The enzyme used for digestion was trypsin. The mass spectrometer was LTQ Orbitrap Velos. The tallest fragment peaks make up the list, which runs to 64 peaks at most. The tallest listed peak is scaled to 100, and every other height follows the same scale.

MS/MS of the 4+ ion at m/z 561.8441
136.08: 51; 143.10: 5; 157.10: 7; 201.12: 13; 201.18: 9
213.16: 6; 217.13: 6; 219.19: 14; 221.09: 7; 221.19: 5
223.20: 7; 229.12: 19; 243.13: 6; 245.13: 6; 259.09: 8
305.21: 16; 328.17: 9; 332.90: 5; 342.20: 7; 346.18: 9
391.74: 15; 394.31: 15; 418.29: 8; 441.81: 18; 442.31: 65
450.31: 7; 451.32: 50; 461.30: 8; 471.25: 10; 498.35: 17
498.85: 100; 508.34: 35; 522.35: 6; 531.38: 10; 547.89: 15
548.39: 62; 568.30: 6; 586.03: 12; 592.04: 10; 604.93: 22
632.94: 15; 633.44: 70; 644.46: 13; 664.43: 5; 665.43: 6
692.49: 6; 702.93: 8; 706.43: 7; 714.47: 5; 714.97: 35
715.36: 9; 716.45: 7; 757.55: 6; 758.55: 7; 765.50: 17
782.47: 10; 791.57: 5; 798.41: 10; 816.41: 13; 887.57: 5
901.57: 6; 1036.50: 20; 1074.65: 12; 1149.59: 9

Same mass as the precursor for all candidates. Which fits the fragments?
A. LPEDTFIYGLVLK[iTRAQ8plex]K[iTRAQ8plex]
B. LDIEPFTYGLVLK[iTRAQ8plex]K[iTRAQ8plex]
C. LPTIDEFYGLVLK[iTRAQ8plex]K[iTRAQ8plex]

Answer: B

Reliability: 99%
Ion assignments:
136.08 → Imm-Y
201.12 → a2
213.16 → internal LV
217.13 → internal PF-CO
221.09 → internal YG
229.12 → b2
243.13 → internal IE
245.13 → internal PF
328.17 → internal PFT-H2O
332.90 → y3^3
342.20 → b3
346.18 → internal PFT
442.31 → y2^2
451.32 → y1
471.25 → b4
498.85 → y3^2
548.39 → y4^2
568.30 → b5
592.04 → y10^3
604.93 → y5^2
633.44 → y6^2
714.97 → y7^2
715.36 → b6
758.55 → internal LVLK[iTRAQ8plex]
765.50 → y8^2
798.41 → b7-H2O
816.41 → b7
887.57 → y10^2
1036.50 → b9
1149.59 → b10